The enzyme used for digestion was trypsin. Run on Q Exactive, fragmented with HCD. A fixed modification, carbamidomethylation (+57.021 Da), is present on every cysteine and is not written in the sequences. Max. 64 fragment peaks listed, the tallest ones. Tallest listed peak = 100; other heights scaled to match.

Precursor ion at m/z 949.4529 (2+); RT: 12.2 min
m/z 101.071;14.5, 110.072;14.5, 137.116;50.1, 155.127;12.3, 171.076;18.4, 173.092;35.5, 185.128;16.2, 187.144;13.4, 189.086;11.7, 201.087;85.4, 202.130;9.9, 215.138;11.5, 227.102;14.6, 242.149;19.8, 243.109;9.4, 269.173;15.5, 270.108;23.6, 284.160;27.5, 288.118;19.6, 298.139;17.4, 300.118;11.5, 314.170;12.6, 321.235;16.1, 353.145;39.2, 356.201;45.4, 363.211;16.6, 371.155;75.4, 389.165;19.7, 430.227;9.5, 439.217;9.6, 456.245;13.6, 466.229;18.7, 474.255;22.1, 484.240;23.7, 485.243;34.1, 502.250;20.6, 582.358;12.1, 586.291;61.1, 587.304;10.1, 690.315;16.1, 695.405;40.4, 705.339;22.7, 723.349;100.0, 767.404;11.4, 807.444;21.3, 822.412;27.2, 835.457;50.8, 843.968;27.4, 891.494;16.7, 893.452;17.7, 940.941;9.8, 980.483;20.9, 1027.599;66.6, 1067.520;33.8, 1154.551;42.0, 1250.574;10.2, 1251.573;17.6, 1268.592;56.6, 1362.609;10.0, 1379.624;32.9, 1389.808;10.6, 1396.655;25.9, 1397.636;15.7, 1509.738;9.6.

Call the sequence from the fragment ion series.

A neutral mass of 1896.891 Da follows from the precursor at m/z 949.4529 with charge 2+.

Reading from the C-terminal end, the y series starts at water plus a proton (19.018):
y1 155.127: +136.109 = K(+8.01)
y2 269.173: +114.046 = N
y3 356.201: +87.028 = S
y4 485.243: +129.042 = E
y5 586.291: +101.048 = T
y6 723.349: +137.058 = H
y7 822.412: +99.063 = V
y8 893.452: +71.040 = A
y9 980.483: +87.031 = S
y10 1067.520: +87.037 = S
y11 1154.551: +87.031 = S
y12 1268.592: +114.041 = N
y13 1396.655: +128.063 = Q
y14 1509.738: +113.083 = L/I
Remaining mass between the last y ion and MH+: 388.16 = an unread stretch

b fragments, read from the N-terminus, starting with one proton (1.007):
b2 201.087: +200.080 = a mass that would fit A + E
b3 288.118: +87.031 = S
b4 389.165: +101.047 = T
b5 502.250: +113.085 = L/I

Result: {200.080}STLQNSSSAVHTESNK[+8.0142], incomplete where a mass is shown. Mass does not tell L from I, so L stands for either.

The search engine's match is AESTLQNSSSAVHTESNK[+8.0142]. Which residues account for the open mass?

200.080 = AE (calculated 200.080)
Peptide mass: 1896.890 Da (calculated).

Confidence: very strong, 99%
Ions assigned: 101.071 imm Q; 110.072 imm H; 137.116 y1-18; 155.127 y1; 171.076 int(ST-18); 173.092 a2; 187.144 int(TL-28); 189.086 int(ST); 201.087 b2; 215.138 int(TL); 242.149 int(LQ); 243.109 int(QN); 269.173 y2; 270.108 b3-18; 288.118 b3; 356.201 y3; 371.155 b4-18; 389.165 b4; 430.227 int(STLQ); 474.255 a5; 484.240 b5-18; 485.243 y4; 502.250 b5; 586.291 y5; 690.315 y13-17^2; 705.339 y6-18; 723.349 y6; 822.412 y7; 893.452 y8; 940.941 prec-17^2; 980.483 y9; 1067.520 y10; 1154.551 y11; 1250.574 y12-18; 1251.573 y12-17; 1268.592 y12; 1379.624 y13-17; 1396.655 y13; 1509.738 y14